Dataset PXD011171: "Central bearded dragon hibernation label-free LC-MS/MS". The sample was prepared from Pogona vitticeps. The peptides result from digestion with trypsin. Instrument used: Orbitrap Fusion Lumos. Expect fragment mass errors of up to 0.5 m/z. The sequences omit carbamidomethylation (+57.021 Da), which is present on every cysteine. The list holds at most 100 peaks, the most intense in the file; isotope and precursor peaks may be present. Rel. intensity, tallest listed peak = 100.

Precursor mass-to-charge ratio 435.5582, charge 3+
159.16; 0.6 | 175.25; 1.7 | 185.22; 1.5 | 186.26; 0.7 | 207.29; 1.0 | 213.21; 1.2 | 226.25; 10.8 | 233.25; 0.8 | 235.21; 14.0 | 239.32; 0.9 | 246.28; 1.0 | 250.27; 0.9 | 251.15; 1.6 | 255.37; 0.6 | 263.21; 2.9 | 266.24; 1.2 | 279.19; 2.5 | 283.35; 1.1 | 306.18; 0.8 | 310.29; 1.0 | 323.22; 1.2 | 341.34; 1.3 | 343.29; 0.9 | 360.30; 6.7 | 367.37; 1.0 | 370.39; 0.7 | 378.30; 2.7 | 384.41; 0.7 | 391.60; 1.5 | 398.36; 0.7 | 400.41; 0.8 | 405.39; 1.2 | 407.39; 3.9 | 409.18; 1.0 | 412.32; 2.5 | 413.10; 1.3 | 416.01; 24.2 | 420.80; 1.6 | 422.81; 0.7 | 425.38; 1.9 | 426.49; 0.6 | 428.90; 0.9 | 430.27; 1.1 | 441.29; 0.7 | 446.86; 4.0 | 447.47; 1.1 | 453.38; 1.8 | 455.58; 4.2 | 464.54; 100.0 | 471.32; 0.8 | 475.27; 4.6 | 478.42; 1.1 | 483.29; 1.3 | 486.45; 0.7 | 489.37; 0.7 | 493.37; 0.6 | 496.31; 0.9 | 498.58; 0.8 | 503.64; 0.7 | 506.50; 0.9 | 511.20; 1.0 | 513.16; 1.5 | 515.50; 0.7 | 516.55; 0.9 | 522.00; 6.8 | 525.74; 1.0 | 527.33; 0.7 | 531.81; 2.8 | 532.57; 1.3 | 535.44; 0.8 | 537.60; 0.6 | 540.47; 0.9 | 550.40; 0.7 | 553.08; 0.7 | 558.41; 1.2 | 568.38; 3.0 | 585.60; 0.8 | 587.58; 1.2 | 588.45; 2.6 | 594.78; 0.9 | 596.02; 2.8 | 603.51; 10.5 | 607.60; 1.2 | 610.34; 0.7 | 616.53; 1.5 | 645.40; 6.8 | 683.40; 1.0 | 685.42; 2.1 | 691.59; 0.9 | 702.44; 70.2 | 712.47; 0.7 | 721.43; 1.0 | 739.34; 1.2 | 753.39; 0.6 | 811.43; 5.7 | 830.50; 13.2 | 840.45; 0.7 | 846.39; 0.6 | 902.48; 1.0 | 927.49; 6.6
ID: VYDPKGGLDNAR, probability 99%
Calculated mass: 1303.6521 Da
Bond coverage: 6 of 11
Protein match: Glutamine synthetase (GLUL, A0A6J0TCX9)
Residues: 287-298
Precursor neutral mass: 1303.653 Da
Residues whose order the peaks leave open: V1-Y2, P4-K5, L8-D9, N10-R12
Labelled peaks:
235.21	a2
263.21	b2
360.30	y3
378.30	b3
416.01	y8 2+ or b8 2+
464.54	y9 2+
588.45	y5
603.51	y11 2+ or b5
645.40	y6
685.42	y7-NH3
702.44	y7
830.50	y8 or b8